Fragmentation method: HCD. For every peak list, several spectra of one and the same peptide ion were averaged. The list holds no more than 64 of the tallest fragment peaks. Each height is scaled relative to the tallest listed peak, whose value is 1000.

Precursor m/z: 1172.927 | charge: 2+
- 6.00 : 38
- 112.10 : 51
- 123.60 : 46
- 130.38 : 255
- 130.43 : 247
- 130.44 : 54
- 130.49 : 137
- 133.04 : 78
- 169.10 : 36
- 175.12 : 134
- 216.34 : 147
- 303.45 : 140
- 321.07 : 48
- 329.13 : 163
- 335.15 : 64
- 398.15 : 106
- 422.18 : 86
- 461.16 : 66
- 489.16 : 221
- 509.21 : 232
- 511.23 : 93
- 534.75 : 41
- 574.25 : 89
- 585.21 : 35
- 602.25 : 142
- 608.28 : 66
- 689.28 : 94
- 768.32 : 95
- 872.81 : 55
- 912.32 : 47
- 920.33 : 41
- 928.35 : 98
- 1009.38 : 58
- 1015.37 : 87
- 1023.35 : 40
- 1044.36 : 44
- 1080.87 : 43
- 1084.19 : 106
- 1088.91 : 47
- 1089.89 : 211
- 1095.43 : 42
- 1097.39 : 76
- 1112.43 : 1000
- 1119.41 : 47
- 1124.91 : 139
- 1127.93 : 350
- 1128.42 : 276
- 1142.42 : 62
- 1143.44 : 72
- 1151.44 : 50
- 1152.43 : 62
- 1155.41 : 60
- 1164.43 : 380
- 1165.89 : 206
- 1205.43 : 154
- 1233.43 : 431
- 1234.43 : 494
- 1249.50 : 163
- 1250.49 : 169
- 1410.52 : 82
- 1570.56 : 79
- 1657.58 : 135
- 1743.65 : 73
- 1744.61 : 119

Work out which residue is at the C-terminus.
R = arginine.

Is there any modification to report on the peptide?
Yes. To report: carbamidomethylation on C3, carbamidomethylation on C4, carbamidomethylation on C8, carbamidomethylation on C9, carbamidomethylation on C13, carbamidomethylation on C14 and carbamidomethylation on C18.

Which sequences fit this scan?
PAC[Carbamidomethyl]C[Carbamidomethyl]ISSC[Carbamidomethyl]C[Carbamidomethyl]HPSC[Carbamidomethyl]C[Carbamidomethyl]VSSC[Carbamidomethyl]R
Posterior probability: 99%

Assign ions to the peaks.
133.04 [imm(C(cam))], 169.10 [b2], 175.12 [y1], 321.07 [internal C[Carbamidomethyl]C[Carbamidomethyl]], 329.13 [b3], 335.15 [y2], 422.18 [y3], 461.16 [a4], 489.16 [b4], 509.21 [y4], 574.25 [a5], 602.25 [b5], 608.28 [y5], 689.28 [b6], 768.32 [y6], 920.33 [y15-NH3++], 928.35 [y7], 1015.37 [y8], 1112.43 [y9], 1164.43 [parent-NH3++], 1205.43 [a10], 1233.43 [b10], 1234.43 [b10 isotope], 1249.50 [y10], 1250.49 [y10 isotope]

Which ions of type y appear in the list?
y1, y2, y3, y4, y5, y6, y7, y8, y9 and y10.